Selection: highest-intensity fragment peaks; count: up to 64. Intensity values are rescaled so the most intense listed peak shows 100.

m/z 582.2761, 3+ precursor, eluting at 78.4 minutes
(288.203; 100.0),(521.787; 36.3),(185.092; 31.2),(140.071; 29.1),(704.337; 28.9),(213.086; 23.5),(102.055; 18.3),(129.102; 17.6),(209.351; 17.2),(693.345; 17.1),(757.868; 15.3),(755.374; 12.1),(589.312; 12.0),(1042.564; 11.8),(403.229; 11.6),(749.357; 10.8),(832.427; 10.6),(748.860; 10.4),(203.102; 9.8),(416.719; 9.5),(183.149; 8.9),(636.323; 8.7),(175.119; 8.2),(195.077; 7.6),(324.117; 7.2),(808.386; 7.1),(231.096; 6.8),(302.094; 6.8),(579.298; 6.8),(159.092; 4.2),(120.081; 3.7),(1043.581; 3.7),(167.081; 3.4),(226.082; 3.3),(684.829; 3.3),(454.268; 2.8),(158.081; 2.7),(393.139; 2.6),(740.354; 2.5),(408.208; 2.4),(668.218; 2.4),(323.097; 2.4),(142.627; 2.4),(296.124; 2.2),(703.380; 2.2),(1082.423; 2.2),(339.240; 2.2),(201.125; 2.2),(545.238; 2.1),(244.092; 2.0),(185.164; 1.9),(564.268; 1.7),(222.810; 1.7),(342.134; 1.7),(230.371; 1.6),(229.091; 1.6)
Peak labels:
mz,ion
175.119,y1 +R
288.203,y2 +L
403.229,y3 +D
589.312,y4 +W
704.337,y5 +D
832.427,y6 +K
416.719,y6(2+)
1042.564,y8 +PL
521.787,y8(2+)
579.298,y9(2+) +D
636.323,y10(2+) +N
693.345,y11(2+) +N
757.868,y12(2+) +E
808.386,y13(2+) +T
231.096,b2 +ET
408.208,y6-NH3(2+)
684.829,y11-NH3(2+)
748.860,y12-H2O(2+)
749.357,y12-NH3(2+)
213.086,b2-H2O
342.134,b3-H2O
102.055,a1
203.102,a2
226.082,internal EN-H2O
229.091,internal NN
244.092,internal EN
339.240,internal PLK
454.268,internal DPLK
545.238,internal KDWD
755.374,internal PLKDWD
159.092,W immonium
Top candidate: ETENNDPLKDWDLR [firm]
Modified residues: none | Molecular formula: C74H113N21O28 | Precursor error: +0.0 ppm | Cleavages seen: 12 of 13 | Protein: Cell division protein FtsZ (ftsZ, A0A3Q8C9U5) | Position in protein: 348-361 | Residues whose order the peaks leave open: P7-L8

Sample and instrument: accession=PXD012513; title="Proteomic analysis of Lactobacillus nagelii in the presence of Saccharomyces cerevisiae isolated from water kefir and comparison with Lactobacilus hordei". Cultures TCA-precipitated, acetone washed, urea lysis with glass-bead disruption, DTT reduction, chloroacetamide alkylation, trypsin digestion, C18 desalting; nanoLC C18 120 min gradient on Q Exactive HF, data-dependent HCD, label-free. Recorded for this sample: organism: Liquorilactobacillus hordei; strain: TMW 1.1822; material: whole culture cells; treatment: none (single culture); time: 10 hour; medium: water kefir medium. Digestion was done with trypsin. Spectra from Q Exactive HF, fragmentation method HCD.